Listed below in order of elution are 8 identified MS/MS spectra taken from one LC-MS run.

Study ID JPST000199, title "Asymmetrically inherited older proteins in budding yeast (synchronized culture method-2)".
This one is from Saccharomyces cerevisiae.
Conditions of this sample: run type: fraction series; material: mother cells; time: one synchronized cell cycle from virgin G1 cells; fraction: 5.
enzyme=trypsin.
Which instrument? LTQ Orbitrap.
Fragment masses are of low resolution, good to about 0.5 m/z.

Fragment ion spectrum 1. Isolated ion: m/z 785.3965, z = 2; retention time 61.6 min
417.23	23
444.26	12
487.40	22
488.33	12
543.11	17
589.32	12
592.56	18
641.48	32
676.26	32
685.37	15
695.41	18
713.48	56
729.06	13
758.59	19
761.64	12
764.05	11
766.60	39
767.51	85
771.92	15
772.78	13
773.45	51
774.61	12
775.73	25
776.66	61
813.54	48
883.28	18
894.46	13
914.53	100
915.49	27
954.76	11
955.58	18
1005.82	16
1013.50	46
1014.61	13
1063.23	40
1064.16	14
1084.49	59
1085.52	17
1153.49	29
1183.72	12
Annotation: y3 = 417.23 | y5 = 589.32 | y6 = 676.26 | y7 = 813.54 | y8 = 914.53 | y9 = 1013.50 | y10 = 1084.49 | y11 = 1183.72 | y11(2+) = 592.56 | y13(2+) = 685.37 | y14(2+) = 729.06 | b9 = 894.46 | b12 = 1153.49 | parent-18(2+) = 776.66 | y8 13C = 915.49 | y9 13C = 1014.61 | y10 13C = 1085.52
Likeliest peptide: ISGEVAVTHSGDLER
Confidence in the match: 99%

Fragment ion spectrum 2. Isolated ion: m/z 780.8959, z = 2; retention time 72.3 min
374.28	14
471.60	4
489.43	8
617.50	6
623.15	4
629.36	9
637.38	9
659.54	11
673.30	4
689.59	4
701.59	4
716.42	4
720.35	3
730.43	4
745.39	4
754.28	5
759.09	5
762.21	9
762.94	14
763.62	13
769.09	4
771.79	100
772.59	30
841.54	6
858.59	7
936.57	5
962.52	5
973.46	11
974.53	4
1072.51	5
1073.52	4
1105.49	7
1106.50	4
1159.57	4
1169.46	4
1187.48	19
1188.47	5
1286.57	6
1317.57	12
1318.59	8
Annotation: y3 = 374.28 | y4 = 489.43 | y12(2+) = 673.30 | b7 = 730.43 | b9 = 973.46 | b10 = 1072.51 | b11 = 1187.48 | b8-18 = 841.54 | b11-18 = 1169.46 | parent-18(2+) = 771.79 | b9 13C = 974.53 | b10 13C = 1073.52 | b11 13C = 1188.47
Likeliest peptide: KSVSNDVENVDLNK
Confidence in the match: 99%

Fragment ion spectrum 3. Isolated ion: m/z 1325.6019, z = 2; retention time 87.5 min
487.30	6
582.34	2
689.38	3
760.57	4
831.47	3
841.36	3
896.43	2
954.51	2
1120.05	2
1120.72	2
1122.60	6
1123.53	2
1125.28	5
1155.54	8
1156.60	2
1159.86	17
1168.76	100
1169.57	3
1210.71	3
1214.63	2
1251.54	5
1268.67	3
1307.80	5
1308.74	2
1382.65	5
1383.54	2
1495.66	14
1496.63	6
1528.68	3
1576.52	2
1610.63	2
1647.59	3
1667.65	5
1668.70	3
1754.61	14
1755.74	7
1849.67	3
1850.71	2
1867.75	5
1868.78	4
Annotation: y4 = 487.30 | y6 = 689.38 | y7 = 760.57 | y8 = 831.47 | y10 = 1122.60 | y11 = 1251.54 | y13 = 1495.66 | y14 = 1610.63 | y15 = 1667.65 | y16 = 1754.61 | y17 = 1867.75 | y20(2+) = 1120.05 | y21(2+) = 1168.76 | b8 = 896.43 | b11 = 1155.54 | b12 = 1268.67 | b14 = 1528.68 | y21-18(2+) = 1159.86 | y10 13C = 1123.53 | b11 13C = 1156.60 | y13 13C = 1496.63 | y15 13C = 1668.70 | y16 13C = 1755.74 | y17 13C = 1868.78
Likeliest peptide: AKDPHAYISGDIMEC[+57.0215]MAASDNVVR
Confidence in the match: 99%

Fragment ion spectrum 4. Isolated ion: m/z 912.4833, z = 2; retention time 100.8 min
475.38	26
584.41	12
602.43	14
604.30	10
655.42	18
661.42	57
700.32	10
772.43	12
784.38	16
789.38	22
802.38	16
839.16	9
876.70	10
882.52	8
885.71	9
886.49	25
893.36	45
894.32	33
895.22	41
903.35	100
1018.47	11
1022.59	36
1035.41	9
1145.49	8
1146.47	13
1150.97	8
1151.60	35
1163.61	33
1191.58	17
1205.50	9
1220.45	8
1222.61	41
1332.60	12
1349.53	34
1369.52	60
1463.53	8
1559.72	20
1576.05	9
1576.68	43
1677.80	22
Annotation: y4 = 475.38 | y5 = 604.30 | y6 = 661.42 | y7 = 789.38 | y8 = 876.70 | y15(2+) = 839.16 | b9 = 1035.41 | b10 = 1163.61 | b11 = 1220.45 | b12 = 1349.53 | b15 = 1677.80 | y7-17 = 772.43 | b10-18 = 1145.49 | b10-17 = 1146.47 | b12-17 = 1332.60 | parent-18(2+) = 903.35
Likeliest peptide: FIIAEC[+57.0215]ITSQGESLKK
Confidence in the match: 90%

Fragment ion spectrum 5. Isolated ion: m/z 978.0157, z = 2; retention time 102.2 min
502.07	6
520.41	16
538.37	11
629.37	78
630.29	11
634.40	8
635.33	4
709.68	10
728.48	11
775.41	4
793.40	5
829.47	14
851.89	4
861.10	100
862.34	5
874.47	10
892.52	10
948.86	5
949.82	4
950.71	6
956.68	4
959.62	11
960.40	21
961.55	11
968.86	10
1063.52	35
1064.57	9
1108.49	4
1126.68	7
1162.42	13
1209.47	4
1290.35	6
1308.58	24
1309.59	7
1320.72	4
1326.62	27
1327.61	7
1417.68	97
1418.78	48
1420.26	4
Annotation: y4 = 502.07 | y6 = 793.40 | y11 = 1320.72 | b8 = 960.40 | b10 = 1162.42 | b11-17 = 1308.58 | parent-18(2+) = 968.86 | b8 13C = 961.55 | b11-17 13C = 1309.59
Likeliest peptide: LRHVELDPTTYQVDLR
Confidence in the match: 90%

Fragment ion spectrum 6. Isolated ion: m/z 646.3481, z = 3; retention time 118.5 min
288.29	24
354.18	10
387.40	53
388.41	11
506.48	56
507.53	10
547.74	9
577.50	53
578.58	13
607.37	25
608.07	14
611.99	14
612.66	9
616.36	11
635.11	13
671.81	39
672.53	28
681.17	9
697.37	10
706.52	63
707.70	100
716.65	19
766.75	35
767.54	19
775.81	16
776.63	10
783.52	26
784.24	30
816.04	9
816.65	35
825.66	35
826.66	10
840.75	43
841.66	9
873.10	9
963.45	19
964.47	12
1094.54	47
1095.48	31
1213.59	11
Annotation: y9 = 1094.54 | y9(2+) = 547.74 | y10(2+) = 616.36 | y14(2+) = 840.75 | b6 = 706.52 | b6(2+) = 354.18 | b11(2+) = 635.11 | y10-18(2+) = 607.37 | y9 13C = 1095.48
Likeliest peptide: RTSTFLHSPIQKQHEK
Confidence in the match: 90%

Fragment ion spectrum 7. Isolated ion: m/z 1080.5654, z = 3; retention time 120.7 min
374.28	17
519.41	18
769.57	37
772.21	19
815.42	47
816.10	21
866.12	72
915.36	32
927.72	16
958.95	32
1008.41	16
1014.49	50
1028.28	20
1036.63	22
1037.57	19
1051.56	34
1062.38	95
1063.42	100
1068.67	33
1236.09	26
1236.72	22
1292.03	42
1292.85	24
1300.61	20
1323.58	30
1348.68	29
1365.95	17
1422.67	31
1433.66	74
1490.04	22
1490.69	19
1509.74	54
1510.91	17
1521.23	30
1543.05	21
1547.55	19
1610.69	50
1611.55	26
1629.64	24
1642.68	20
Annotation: y3 = 374.28 | y9 = 927.72 | y14(2+) = 772.21 | y15 = 1629.64 | y15(2+) = 815.42 | y16(2+) = 866.12 | y17(2+) = 915.36 | y18(2+) = 958.95 | y19(2+) = 1008.41 | y23(2+) = 1236.09 | y24(2+) = 1300.61 | y25(2+) = 1365.95 | y26(2+) = 1422.67 | y28(2+) = 1521.23 | b12 = 1323.58 | b14 = 1509.74 | b15 = 1610.69 | b24(2+) = 1292.03 | b25(2+) = 1348.68 | b27(2+) = 1433.66 | b28(2+) = 1490.04 | b29(2+) = 1547.55 | b14 13C = 1510.91 | b15 13C = 1611.55
Likeliest peptide: AQPVIMEPIMNVSVTSPNEFQGNVIGLLNK
Confidence in the match: 90%

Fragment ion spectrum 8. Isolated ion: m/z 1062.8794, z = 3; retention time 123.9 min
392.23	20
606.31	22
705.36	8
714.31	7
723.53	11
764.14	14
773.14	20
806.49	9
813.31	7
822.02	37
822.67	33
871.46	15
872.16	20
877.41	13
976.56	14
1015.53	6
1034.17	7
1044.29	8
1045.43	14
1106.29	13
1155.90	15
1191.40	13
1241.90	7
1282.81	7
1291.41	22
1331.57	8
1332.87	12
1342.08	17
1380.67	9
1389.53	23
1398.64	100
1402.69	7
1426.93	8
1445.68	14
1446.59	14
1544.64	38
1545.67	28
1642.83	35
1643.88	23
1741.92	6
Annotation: y3 = 392.23 | y5 = 606.31 | y6 = 705.36 | y7 = 806.49 | y8 = 877.41 | y9 = 976.56 | y12 = 1331.57 | y15 = 1642.83 | y15(2+) = 822.02 | y16 = 1741.92 | y16(2+) = 871.46 | y29(3+) = 1015.53 | b15 = 1445.68 | b15(2+) = 723.53 | b16 = 1544.64 | b16(2+) = 773.14 | b18(2+) = 872.16 | b22(2+) = 1106.29 | b23(2+) = 1155.90 | b24(2+) = 1191.40 | b25(2+) = 1241.90 | b26(2+) = 1291.41 | b27(2+) = 1342.08 | b28(2+) = 1398.64 | b29(2+) = 1426.93 | b15-18(2+) = 714.31 | b16-18(2+) = 764.14 | b28-18(2+) = 1389.53 | b15 13C = 1446.59 | y15 13C = 1643.88
Likeliest peptide: AAPESEKDTSATSGIVPTLQNIVATVTLGC[+57.0215]R
Confidence in the match: 90%